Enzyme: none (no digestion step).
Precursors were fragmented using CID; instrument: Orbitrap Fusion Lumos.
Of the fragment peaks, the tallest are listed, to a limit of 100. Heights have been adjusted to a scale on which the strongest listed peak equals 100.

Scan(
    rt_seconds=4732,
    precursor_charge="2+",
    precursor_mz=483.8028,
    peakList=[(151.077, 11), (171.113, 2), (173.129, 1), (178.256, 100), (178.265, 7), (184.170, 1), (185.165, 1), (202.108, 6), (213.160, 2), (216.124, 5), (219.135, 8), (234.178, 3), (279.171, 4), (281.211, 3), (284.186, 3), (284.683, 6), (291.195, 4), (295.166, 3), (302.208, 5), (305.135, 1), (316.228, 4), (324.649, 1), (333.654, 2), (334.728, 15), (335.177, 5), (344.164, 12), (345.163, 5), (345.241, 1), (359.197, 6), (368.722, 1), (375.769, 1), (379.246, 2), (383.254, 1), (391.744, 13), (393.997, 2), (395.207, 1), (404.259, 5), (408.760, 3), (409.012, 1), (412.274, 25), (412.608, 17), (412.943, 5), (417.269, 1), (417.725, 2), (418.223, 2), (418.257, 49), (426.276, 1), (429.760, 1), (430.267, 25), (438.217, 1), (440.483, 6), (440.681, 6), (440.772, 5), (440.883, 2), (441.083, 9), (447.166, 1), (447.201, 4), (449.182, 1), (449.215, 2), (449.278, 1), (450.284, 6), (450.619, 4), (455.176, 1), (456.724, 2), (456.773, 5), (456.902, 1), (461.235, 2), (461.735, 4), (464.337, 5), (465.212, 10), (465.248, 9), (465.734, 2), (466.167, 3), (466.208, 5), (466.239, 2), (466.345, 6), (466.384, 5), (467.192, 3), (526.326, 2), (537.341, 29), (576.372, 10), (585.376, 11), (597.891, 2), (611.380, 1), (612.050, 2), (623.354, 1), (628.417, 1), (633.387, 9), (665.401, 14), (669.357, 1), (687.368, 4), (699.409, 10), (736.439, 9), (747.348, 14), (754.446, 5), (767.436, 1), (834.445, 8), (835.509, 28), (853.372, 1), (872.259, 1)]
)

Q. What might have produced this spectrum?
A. VLPNIQAVL (confidence 99%)

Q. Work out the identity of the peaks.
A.
mz,ion
302.21,y3
430.27,y4
754.45,y7
213.16,b2
537.34,b5
665.40,b6
736.44,b7
835.51,b8
526.33,y5-NH3
185.17,a2

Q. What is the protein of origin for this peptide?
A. Histone H2A type 1-A (H2AC1, Q96QV6), residues 108 to 116; number of other genes with the same peptide: 12.

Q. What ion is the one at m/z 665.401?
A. The peak at m/z 665.401 belongs to b6, i.e. the first 6 residues (VLPNIQ), charge 1+.